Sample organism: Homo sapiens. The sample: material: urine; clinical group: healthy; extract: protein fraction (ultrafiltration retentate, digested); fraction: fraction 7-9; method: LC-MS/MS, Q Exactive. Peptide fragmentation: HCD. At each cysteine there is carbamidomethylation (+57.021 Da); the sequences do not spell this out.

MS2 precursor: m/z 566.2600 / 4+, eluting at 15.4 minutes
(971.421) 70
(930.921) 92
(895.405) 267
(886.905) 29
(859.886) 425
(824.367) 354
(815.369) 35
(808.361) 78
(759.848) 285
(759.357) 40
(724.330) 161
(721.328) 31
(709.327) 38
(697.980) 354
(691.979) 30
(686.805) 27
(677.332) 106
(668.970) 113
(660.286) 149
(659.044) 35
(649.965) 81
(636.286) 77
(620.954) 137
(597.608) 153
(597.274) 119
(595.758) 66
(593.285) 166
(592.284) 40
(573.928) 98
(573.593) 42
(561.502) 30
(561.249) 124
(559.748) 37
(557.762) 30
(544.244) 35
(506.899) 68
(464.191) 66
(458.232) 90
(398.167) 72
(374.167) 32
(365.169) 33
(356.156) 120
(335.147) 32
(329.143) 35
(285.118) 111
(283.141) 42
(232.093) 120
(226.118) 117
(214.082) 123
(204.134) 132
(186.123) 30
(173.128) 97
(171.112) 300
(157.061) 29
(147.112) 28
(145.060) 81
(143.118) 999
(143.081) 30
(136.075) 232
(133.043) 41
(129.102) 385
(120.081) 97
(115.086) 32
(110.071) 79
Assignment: AVSGSAAAEAKECDRPCVNGGR
Assignment confidence: highly likely, 90%
Molecular formula: C88H148N32O34S2
Error: -7.4 ppm
Matched intensity: 63%
Stretches of unproven order: A1-V2, C13-D14, P16-R22
Fragment matches:
115.086: internal AA-CO
133.043: Imm-C(cam)
143.081: internal AA
143.118: a2
145.060: internal SG
171.112: b2
214.082: internal SGS-H2O
232.093: internal SGS
458.232: y8++
506.899: y13+++
573.593: y15+++
595.758: y10++
597.274: y16+++
597.608: y16+++ iso1
620.954: y17+++
649.965: y18+++
660.286: y11++
668.970: y19+++
697.980: y20+++
724.330: y12++
759.357: y7
759.848: y13++
815.369: y14-H2O++
824.367: y14++
859.886: y15++
895.405: y16++
930.921: y17++